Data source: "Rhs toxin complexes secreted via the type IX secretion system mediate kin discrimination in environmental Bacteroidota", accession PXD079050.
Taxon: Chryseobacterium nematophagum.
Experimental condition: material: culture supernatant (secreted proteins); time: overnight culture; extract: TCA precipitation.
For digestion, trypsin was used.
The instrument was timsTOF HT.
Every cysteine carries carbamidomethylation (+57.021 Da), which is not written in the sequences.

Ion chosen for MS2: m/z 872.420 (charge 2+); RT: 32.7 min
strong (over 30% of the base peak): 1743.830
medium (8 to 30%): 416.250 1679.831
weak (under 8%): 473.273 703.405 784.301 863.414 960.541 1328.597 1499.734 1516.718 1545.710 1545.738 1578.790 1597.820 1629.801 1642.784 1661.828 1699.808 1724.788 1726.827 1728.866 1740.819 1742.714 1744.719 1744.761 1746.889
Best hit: TPM[Oxidation]GSFM[Oxidation]GSLSTVPATK (confidence 0.90)
Elemental formula: C74H122N18O26S2
Monoisotopic mass: 1742.8219 Da
Matched intensity: 71%
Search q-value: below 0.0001
Neutral mass: 1742.825 Da
Order taken from the database: M3-M7, G8-L10, S11-V13, P14-K17
Peak assignments:
- parent, 1743.830
- y4, 416.250
- y16, 1642.784
- y15, 1545.738
- parent-H2O^2, 863.414
- b13, 1328.597
- y16-CH4SO, 1578.790
- b7, 784.301
- y10, 960.541
- y7, 703.405